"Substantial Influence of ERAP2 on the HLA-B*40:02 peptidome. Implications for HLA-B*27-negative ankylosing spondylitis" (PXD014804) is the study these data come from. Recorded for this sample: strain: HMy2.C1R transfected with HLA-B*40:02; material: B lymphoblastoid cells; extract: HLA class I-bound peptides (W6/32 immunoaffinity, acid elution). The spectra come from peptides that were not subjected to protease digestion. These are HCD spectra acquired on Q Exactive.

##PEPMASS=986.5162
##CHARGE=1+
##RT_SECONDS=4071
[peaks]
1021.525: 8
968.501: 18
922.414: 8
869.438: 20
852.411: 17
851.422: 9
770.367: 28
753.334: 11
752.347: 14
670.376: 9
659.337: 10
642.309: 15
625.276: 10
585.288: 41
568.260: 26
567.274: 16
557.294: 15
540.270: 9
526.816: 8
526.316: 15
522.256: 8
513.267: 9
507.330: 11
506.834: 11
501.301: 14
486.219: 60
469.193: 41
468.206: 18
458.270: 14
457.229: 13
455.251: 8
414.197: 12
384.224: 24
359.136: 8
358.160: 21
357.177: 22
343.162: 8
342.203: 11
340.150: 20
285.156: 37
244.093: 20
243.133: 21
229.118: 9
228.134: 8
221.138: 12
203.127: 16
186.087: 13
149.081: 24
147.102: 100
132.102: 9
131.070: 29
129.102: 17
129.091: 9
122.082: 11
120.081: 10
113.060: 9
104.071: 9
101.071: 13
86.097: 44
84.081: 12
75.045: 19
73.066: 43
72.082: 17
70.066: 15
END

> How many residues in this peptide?
9 residues in total.

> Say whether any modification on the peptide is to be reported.
No reportable modification.

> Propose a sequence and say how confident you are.
* QDLEVGQVV | 0.99

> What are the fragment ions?
72.082 = Imm-V, 86.097 = Imm-L/I, 101.071 = a1, 186.087 = GQ internal, 228.134 = QV internal, 229.118 = DL internal, 243.133 = LE internal, 244.093 = b2, 285.156 = VGQ internal, 340.150 = DLE-H2O internal, 342.203 = LEV internal, 357.177 = b3, 358.160 = DLE internal, 384.224 = y4-H2O, 414.197 = EVGQ internal, 457.229 = DLEV internal, 468.206 = b4-H2O, 469.193 = b4-NH3, 486.219 = b4, 501.301 = y5, 557.294 = a5, 567.274 = b5-H2O, 568.260 = b5-NH3, 585.288 = b5, 625.276 = b6-NH3, 642.309 = b6, 753.334 = b7-NH3, 770.367 = b7, 851.422 = b8-H2O, 852.411 = b8-NH3, 869.438 = b8, 968.501 = prec-H2O

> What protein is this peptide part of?
E3 ubiquitin-protein ligase UHRF1 (UHRF1, Q96T88), residues 215 to 223.

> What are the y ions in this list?
y5.

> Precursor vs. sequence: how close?
Using the theoretical m/z of 986.5153, one obtains an error of +0.9 ppm.

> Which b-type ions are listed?
b2, b3, b4, b5, b6, b7 and b8.